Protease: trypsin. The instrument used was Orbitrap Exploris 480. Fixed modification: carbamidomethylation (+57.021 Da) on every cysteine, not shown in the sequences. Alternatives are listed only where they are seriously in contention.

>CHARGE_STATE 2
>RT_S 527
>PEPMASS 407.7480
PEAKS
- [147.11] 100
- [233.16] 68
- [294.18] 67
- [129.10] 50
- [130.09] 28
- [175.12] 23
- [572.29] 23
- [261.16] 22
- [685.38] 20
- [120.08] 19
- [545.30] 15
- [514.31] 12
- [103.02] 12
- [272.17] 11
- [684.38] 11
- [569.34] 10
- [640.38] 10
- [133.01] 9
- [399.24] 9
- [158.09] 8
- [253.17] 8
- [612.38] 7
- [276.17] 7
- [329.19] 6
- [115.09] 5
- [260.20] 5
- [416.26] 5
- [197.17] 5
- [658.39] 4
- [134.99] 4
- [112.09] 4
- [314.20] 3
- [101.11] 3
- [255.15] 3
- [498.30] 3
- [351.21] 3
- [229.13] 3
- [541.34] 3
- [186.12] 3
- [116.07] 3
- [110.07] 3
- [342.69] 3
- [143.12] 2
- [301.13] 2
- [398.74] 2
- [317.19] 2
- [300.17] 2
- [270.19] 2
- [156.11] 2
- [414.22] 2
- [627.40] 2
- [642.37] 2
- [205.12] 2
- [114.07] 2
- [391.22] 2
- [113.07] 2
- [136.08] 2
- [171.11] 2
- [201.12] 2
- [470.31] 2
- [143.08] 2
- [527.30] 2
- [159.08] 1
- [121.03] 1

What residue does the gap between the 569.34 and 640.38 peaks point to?
The observed gap, 71.04, agrees with the residue mass of alanine (A), 71.04.

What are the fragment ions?
175.12 (y1), 317.19 (y3), 416.26 (y4), 545.30 (y5), 351.21 (y6++), 270.19 (b2), 399.24 (b3), 498.30 (b4), 569.34 (b5), 640.38 (b6), 158.09 (y1-NH3), 229.13 (y2-NH3), 300.17 (y3-NH3), 527.30 (y5-H2O), 684.38 (y6-NH3), 342.69 (y6-NH3++), 253.17 (b2-NH3), 276.17 (b5-H2O++), 470.31 (a4), 541.34 (a5), 612.38 (a6), 398.74 (p-H2O++), 112.09 (imm(R-NH3))

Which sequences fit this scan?
1. IREVAAR (firm, 99%)

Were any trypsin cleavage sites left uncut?
1 skipped, after R2.

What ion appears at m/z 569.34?
mz=569.34; ion=b5; description=the first 5 residues (IREVA), charge 1+

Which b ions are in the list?
b2, b3, b4, b5 and b6.